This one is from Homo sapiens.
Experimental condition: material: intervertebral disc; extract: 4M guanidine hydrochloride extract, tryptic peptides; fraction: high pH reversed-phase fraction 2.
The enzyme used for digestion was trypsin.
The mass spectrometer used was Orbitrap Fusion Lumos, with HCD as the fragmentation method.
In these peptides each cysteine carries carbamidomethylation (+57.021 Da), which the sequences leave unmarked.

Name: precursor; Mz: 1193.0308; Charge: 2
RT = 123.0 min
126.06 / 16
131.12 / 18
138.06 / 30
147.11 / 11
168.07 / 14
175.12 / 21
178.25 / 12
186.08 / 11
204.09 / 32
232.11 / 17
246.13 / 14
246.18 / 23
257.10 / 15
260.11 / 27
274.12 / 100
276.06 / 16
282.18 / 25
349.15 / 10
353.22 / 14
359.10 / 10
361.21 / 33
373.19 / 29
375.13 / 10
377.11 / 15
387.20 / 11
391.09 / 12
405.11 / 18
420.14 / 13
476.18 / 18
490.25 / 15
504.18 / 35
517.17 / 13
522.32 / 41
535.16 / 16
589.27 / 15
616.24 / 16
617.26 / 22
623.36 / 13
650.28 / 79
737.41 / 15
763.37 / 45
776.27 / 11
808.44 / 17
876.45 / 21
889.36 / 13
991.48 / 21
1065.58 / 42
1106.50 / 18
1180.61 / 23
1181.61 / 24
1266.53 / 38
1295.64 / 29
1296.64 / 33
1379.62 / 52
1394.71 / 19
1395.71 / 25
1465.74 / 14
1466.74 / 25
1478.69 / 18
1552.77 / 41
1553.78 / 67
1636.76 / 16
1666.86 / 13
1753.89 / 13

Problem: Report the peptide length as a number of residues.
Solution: The peptide is 20 residues long.

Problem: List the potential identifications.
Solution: ICVCDTGTVLCDDIICEDVK (99%)

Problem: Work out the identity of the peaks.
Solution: y1+ 147.11, a2+ 246.13, y2+ 246.18, b2+ 274.12, int(CDT-H2O) 359.10, y3+ 361.21, b3+ 373.19, int(VCD) 375.13, int(CDT) 377.11, int(IIC) 387.20, int(CDD) 391.09, int(CED) 405.11, int(CVC) 420.14, int(VCDT) 476.18, y4+ 490.25, int(LCDD) 504.18, int(CVCD) 535.16, y5+ 650.28, y6+ 763.37, y7+ 876.45, b8-H2O+ 889.36, y8+ 991.48, y9+ 1106.50, y10+ 1266.53, y11+ 1379.62, y12+ 1478.69, y14+ 1636.76

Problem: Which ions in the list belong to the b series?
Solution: b2 and b3.

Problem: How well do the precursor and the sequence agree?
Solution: The m/z should be 1193.0257 in theory, so the error is +4.3 ppm.

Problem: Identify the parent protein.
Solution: Collagen alpha-1(II) chain (COL2A1, P02458), residues 54 to 73.

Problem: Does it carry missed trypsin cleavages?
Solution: No.